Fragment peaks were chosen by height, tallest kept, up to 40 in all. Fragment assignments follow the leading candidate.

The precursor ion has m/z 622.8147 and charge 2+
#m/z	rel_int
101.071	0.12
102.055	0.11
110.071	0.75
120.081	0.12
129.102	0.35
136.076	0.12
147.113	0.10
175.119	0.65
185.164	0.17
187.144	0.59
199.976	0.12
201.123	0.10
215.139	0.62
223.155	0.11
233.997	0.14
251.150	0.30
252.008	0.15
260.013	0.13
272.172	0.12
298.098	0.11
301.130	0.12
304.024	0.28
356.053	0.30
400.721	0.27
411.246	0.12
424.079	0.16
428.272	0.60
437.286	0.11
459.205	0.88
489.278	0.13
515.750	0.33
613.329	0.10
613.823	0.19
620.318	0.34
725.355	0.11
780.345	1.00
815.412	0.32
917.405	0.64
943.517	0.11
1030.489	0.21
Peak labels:
| m/z | ion |
|---|---|
| 175.12 | y1 |
| 489.28 | y5 |
| 620.32 | y6 |
| 780.35 | y7 |
| 917.41 | y8 |
| 459.21 | y8++ |
| 1030.49 | y9 |
| 515.75 | y9++ |
| 215.14 | b2 |
| 187.14 | a2 |
| 223.16 | int(LH-CO) |
| 251.15 | int(LH) |
| 298.10 | int(HC[+57.0215]) |
| 110.07 | H immonium |
Putative peptide: TLLHC[+57.0215]MAGVSR
Confidence: 99%
Could also be: none
Modified residues: carbamidomethylation on C5 | Theoretical neutral mass: 1243.6165 Da | Explained intensity: 59% | Bond coverage: 6 of 10 | Source protein: Dual specificity protein phosphatase 21 (DUSP21, Q9H596) | Position in protein: 102-112 | Order not fixed by the main ion series: T1-L2, A7-S10

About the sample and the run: The origin of the sample is Homo sapiens. Digestion enzyme: trypsin. Acquired with HCD fragmentation.